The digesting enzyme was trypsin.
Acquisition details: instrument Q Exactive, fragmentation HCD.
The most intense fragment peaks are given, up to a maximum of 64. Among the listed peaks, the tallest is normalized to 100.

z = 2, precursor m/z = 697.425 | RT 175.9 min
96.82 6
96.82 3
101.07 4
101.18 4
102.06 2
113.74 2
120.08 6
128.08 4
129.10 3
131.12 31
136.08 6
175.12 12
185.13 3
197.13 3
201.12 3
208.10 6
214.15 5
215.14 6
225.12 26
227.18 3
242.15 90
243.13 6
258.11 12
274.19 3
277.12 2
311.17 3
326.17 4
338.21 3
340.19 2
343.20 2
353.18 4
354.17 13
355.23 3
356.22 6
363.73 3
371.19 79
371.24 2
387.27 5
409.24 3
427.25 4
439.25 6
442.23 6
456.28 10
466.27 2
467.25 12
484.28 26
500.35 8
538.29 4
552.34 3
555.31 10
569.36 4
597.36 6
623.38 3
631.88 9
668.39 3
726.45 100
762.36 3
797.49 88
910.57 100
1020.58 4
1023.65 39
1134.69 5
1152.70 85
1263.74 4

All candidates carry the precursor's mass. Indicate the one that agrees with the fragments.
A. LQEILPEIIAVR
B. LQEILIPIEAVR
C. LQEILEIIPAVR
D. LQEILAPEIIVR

The answer is D. A count of matched b and y ions gives 10 for A, 10 for B, 10 for C and 15 for D.

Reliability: 0.99
Labelled peaks: imm. Q = 101.07, imm. E = 102.06, y1 = 175.12, int(LA) = 185.13, a2 = 214.15, b2-NH3 = 225.12, int(IL) = 227.18, b2 = 242.15, int(QE) = 258.11, y2 = 274.19, int(EIL-H2O) = 338.21, int(PEI) = 340.19, a3 = 343.20, b3-H2O = 353.18, b3-NH3 = 354.17, int(EIL) = 356.22, y6++ = 363.73, b3 = 371.19, y3 = 387.27, int(EILA) = 427.25, a4 = 456.28, b4-H2O = 466.27, b4-NH3 = 467.25, b4 = 484.28, y4 = 500.35, int(PEIIV) = 552.34, a5 = 569.36, b5 = 597.36, y11-H2O++ = 631.88, b6 = 668.39, y6 = 726.45, y7 = 797.49, y8 = 910.57, y9 = 1023.65, y10-H2O = 1134.69, y10 = 1152.70